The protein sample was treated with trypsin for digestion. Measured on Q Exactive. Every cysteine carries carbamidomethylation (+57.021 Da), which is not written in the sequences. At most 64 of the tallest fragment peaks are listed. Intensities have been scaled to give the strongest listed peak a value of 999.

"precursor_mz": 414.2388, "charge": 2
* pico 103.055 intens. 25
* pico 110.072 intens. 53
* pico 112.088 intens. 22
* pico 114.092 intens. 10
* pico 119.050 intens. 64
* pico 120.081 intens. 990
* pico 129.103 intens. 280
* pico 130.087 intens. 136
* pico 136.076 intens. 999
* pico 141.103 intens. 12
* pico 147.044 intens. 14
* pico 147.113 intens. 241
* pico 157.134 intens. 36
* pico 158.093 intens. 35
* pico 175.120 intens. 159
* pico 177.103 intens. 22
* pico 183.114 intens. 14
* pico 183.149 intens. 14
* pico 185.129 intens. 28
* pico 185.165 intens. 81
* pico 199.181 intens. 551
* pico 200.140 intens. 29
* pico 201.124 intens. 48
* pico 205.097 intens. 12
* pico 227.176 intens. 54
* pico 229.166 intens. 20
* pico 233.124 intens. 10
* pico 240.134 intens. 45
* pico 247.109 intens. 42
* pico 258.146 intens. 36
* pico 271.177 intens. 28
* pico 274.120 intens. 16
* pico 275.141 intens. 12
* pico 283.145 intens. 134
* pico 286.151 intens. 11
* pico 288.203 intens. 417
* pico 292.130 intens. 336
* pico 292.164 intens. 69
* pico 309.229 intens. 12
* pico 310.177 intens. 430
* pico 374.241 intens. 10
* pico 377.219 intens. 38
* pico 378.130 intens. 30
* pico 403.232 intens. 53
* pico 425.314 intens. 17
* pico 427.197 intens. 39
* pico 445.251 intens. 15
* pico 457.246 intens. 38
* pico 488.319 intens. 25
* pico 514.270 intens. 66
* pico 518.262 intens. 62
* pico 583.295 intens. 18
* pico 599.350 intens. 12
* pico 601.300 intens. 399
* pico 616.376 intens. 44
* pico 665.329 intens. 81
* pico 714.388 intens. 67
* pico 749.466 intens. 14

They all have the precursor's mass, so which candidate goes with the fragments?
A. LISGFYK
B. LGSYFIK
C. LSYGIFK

Pick A, LISGFYK.

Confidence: 99%
Assignments:
m/z 147.11: y(1)+
m/z 310.18: y(2)+
m/z 457.25: y(3)+
m/z 514.27: y(4)+
m/z 601.30: y(5)+
m/z 714.39: y(6)+
m/z 227.18: b(2)+
m/z 129.10: y(1)-H2O+
m/z 130.09: y(1)-NH3+
m/z 292.16: y(2)-H2O+
m/z 583.30: y(5)-H2O+
m/z 199.18: a(2)+
m/z 177.10: internal-GF-CO
m/z 183.11: internal-IS-H2O
m/z 201.12: internal-IS
m/z 205.10: internal-GF
m/z 240.13: internal-ISG-H2O
m/z 258.15: internal-ISG
m/z 274.12: internal-SGF-H2O
m/z 292.13: internal-SGF
m/z 120.08: Imm-F
m/z 136.08: Imm-Y